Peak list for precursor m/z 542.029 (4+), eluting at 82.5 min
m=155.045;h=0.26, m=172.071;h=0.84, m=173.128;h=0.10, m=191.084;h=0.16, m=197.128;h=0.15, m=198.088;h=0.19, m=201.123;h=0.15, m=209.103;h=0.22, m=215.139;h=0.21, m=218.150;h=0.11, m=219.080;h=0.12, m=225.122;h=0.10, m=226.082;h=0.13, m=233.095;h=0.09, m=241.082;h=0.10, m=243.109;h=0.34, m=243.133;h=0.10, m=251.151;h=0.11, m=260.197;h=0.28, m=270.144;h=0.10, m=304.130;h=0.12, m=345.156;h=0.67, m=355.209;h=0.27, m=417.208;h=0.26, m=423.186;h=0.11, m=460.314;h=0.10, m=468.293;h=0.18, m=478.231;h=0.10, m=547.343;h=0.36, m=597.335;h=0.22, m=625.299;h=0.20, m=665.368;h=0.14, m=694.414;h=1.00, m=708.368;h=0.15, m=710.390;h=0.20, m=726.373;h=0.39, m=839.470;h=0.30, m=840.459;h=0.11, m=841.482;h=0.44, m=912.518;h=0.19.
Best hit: FKEYGIQELSMLEELHAK
Estimated confidence: highly likely
Modifications: none
Intensity explained: 22%
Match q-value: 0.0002
Protein: Uncharacterized protein (BG04_1209, A0A0B6AVE8)
Residues the ladder does not order: F1-G5, I6-M11, A17-K18
Peak annotations:
  201.12 y2-NH3
  218.15 y2
  355.21 y3
  468.29 y4
  478.23 int(KEYG)
  597.34 y5
  625.30 b5
  708.37 y6-H2O
  726.37 y6
  839.47 y7
Likely co-fragmented peptide: GNAFFSSILK (2+, m/z 542.30): b2 172.07, b3 243.11, y2 260.20, y4 460.31, y5 547.34, y6 694.41, y7 841.48, y8 912.52

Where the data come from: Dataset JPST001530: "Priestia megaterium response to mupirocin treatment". This one is from Priestia megaterium NBRC 15308 = ATCC 14581. Conditions of this sample: strain: NBRC 15308 (ATCC 14581). Protein digestion was performed with trypsin. Tandem mass spectra were obtained on Q Exactive.